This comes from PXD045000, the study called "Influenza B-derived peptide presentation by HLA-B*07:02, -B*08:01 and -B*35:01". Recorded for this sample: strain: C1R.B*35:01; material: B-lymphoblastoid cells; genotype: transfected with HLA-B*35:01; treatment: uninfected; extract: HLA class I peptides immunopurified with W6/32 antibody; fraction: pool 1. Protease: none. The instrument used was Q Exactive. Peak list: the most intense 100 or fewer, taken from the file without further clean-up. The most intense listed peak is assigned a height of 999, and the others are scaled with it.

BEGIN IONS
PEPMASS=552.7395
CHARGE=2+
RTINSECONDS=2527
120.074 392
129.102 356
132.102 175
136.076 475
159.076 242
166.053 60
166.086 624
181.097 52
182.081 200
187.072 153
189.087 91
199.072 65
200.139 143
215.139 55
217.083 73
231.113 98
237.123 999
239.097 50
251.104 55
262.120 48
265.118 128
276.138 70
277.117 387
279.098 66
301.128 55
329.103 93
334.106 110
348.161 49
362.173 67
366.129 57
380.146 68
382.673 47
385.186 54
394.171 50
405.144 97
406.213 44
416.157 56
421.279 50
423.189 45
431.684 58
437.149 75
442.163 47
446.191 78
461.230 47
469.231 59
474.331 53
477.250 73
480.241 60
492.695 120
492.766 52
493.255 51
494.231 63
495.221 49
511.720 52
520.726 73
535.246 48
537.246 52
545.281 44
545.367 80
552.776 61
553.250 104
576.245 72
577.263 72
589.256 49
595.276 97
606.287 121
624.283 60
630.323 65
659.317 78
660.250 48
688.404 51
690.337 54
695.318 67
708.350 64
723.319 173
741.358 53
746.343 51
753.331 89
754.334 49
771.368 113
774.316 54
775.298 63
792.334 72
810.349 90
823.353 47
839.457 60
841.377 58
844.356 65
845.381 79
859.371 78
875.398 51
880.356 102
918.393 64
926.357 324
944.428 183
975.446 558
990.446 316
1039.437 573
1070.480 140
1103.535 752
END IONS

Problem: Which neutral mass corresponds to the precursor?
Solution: The expression (m/z − 1.00728) × 2 evaluates to 1103.464 Da.

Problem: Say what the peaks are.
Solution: y_1 at 166.086 | y_2-H2O at 277.117 | a_2 at 159.076 | b_6 at 723.319 | b_2 at 187.072 | y_6 at 771.368 | b_3 at 334.106 | b_7 at 810.349 | b_6-CH4SO at 659.317 | b_5 at 576.245 | b_7-H2O at 792.334 | a_6 at 695.318 | y_7 at 918.393 | b_7-CH4SO at 746.343 | y_8²⁺ at 495.221

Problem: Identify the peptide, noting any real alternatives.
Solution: DAM[+15.9949]KNFSEF
Posterior probability: 99%
Other candidates: none

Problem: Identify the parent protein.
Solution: Leucine-rich repeat serine/threonine-protein kinase 1 (LRRK1, Q38SD2), residues 1296 to 1304.

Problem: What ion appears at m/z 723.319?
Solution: The peak at m/z 723.319 is b_6: the first 6 residues (DAMKNF), charge 1+.

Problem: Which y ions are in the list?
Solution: y1, y6, y7 and y8.